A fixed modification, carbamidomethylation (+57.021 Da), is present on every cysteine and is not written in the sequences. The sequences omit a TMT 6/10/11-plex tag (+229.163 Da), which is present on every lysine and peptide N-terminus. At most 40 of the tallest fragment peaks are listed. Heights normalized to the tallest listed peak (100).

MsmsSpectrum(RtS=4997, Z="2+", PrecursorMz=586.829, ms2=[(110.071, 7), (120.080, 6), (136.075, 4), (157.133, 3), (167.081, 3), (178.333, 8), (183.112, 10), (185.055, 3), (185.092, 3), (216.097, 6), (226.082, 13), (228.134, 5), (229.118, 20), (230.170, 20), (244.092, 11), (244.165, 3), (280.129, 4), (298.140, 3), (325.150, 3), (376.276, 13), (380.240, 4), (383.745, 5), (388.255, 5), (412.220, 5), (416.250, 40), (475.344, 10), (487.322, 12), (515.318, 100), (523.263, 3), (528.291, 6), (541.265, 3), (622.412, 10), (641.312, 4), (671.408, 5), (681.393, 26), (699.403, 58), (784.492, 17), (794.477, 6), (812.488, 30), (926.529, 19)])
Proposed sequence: WVPSLNEV [high]
Molecular formula: C52[13C]4H86N11[15N]O15
Share of listed intensity explained: 80%
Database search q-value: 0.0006
Protein: Mini-chromosome maintenance complex-binding protein (MCMBP, Q9BTE3)
Stretches of unproven order: P3-S4, E7-V8
Peak identities: b1 416.250 | b2 515.318 | b4 699.403 | b5 812.488 | b6 926.529 | y2-H2O 229.118 | y6-NH3 641.312 | b4-H2O 681.393 | b5-H2O 794.477 | a1 388.255 | a2 487.322 | a4 671.408 | a5 784.492 | int PS-H2O 167.081 | int PS 185.092 | int NE-CO 216.097 | int NE-H2O 226.082 | int LN 228.134 | int NE 244.092 | int PSLN 412.220 | int PSLNE 541.265 | tag ion 230.170

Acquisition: Source organism: Homo sapiens. Protease for the digest: trypsin. How were the spectra acquired? On Orbitrap Fusion Lumos, using HCD.